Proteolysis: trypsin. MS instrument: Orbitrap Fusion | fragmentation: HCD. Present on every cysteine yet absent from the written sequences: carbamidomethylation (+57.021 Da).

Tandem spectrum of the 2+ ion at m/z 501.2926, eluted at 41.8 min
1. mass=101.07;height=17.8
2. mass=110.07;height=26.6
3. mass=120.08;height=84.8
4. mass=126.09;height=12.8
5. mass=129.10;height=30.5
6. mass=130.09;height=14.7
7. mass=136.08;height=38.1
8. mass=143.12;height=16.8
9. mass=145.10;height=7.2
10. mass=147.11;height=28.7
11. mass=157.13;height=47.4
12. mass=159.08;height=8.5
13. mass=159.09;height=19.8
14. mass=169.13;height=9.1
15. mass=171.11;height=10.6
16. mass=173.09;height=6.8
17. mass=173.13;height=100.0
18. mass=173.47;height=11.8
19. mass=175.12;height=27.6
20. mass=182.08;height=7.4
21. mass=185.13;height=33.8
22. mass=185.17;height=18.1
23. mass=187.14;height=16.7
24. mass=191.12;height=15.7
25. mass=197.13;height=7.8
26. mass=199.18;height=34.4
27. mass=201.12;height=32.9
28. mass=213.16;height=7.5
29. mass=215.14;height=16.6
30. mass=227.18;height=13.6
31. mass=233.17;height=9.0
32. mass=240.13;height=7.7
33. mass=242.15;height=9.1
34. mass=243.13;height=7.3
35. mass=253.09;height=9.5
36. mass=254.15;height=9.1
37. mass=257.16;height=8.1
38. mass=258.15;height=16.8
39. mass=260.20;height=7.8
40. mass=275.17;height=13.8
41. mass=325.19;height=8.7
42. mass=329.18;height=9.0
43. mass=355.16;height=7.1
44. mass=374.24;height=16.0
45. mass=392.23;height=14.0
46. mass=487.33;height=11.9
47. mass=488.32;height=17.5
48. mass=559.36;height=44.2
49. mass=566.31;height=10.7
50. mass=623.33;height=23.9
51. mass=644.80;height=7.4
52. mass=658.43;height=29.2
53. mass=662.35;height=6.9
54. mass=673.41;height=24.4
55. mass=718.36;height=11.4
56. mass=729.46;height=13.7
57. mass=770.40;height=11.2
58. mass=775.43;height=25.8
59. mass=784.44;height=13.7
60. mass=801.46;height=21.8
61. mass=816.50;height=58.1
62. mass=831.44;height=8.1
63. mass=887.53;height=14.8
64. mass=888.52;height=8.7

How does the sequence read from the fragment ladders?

The precursor, m/z 501.2926 with charge state 2+, has neutral mass 1000.571 Da.

y ladder, starting at 19.018 for water plus a proton, read from the C-terminus:
y1 147.11: +128.09 = K
y2 275.17: +128.06 = Q
y3 374.24: +99.07 = V
y4 487.33: +113.09 = L/I
y5 673.41: +186.08 = W
y6 801.46: +128.05 = Q
Taking the last y ion from MH+ leaves 200.12 = tentatively L/I + S, or T + V, order unknown

b series read N-terminus first; origin at a proton (1.007):
b2 201.12: +200.11 = tentatively L/I + S, or T + V, order unknown
b3 329.18: +128.06 = Q

What the steps support is [200.11]QWLVQK; they leave the rest open. I and L are not distinguished.

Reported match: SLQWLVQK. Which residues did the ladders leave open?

SL weighs 200.116, for the gap of 200.11.
The whole peptide comes to 1000.571 Da, against 1000.571 measured.

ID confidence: 99%
Assigned peaks: 173.13 = a2, 201.12 = b2, 129.10 = y1-H2O, 147.11 = y1, 673.41 = y5, 801.46 = y6, 159.09 = immonium W, 101.07 = immonium Q, 258.15 = y2-NH3, 374.24 = y3, 130.09 = y1-NH3, 275.17 = y2, 784.44 = y6-NH3, 487.33 = y4, 329.18 = b3, 257.16 = y2-H2O
Probable co-eluting peptide: LASAVASILR [z=2] - 175.12 = y1, 185.13 = b2, 488.32 = y4, 559.36 = y5, 658.43 = y6, 729.46 = y7, 816.50 = y8, 887.53 = y9